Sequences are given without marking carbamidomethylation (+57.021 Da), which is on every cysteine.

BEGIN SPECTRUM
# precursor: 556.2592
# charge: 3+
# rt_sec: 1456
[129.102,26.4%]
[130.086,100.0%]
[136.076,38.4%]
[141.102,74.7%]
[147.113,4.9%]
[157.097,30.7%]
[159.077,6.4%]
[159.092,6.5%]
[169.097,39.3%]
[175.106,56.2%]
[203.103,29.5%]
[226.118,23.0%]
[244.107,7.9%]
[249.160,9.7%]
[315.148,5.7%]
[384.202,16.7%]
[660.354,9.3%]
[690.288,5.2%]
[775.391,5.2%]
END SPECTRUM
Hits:
1. TTPAGWYDDGSGRQR, probability 0.60
Precursor neutral mass: 1665.756 Da
Fragment annotation: 136.08 -> Y immonium; 159.09 -> W immonium; 175.11 -> a2; 203.10 -> b2; 226.12 -> internal PAG; 660.35 -> y6; 690.29 -> internal PAGWYD; 775.39 -> y7

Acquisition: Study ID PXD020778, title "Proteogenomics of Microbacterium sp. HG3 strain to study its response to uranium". Material from Microbacterium sp. was analysed. Sample conditions: strain: HG3. The sample was digested using trypsin. The data come from Q Exactive HF.